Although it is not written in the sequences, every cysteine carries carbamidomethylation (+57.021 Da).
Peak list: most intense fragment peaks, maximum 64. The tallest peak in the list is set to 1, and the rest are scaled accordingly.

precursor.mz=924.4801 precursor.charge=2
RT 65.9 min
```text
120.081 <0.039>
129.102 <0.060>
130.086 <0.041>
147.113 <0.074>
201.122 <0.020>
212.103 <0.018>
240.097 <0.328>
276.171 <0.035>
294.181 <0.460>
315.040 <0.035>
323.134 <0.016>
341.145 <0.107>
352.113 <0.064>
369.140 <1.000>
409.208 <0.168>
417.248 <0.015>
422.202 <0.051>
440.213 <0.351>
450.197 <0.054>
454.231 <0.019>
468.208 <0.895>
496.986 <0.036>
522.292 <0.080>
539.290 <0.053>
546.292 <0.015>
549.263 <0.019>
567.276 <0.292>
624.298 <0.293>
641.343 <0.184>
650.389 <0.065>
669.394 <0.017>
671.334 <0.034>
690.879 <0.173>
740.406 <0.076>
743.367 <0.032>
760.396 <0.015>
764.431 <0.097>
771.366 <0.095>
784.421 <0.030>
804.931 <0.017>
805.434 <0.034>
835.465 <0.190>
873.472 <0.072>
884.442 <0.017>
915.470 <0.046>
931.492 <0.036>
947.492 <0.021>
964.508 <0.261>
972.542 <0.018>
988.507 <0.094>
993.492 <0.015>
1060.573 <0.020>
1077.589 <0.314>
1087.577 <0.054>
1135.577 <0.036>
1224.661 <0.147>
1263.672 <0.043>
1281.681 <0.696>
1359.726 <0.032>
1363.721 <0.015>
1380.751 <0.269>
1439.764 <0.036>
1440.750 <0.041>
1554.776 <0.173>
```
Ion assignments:
m/z 147.113: y_1
m/z 294.181: y_2
m/z 409.208: y_3
m/z 522.292: y_4
m/z 650.389: y_5
m/z 764.431: y_6
m/z 835.465: y_7
m/z 964.508: y_8
m/z 1077.589: y_9
m/z 1224.661: y_10
m/z 1281.681: y_11
m/z 641.343: y_11^2
m/z 1380.751: y_12
m/z 690.879: y_12^2
m/z 740.406: y_13^2
m/z 804.931: y_14^2
m/z 240.097: b_2
m/z 369.140: b_3
m/z 468.208: b_4
m/z 567.276: b_5
m/z 624.298: b_6
m/z 771.366: b_7
m/z 884.442: b_8
m/z 1554.776: b_14
m/z 129.102: y_1-18
m/z 130.086: y_1-17
m/z 276.171: y_2-18
m/z 1060.573: y_9-17
m/z 1263.672: y_11-18
m/z 1363.721: y_12-17
m/z 352.113: b_3-17
m/z 450.197: b_4-18
m/z 549.263: b_5-18
m/z 212.103: a_2
m/z 341.145: a_3
m/z 440.213: a_4
m/z 743.367: a_7
m/z 915.470: parent-18^2
m/z 417.248: VGFL internal
m/z 120.081: immonium F
Ranking:
1. (pyro)-QQEVVGFLEANKIDFK	secure, 99%
Modified residues: cyclisation to pyroglutamate on the N-terminus | Monoisotopic mass: 1846.9465 Da | Error: -0.5 ppm | Intensity explained: 90% | Backbone bonds with an ion: 14 of 15 | Species: Homo sapiens | Observed mass: 1846.946 Da

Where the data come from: Source organism: Homo sapiens. Proteolysis was carried out with trypsin. The technique used to fragment the peptides was HCD.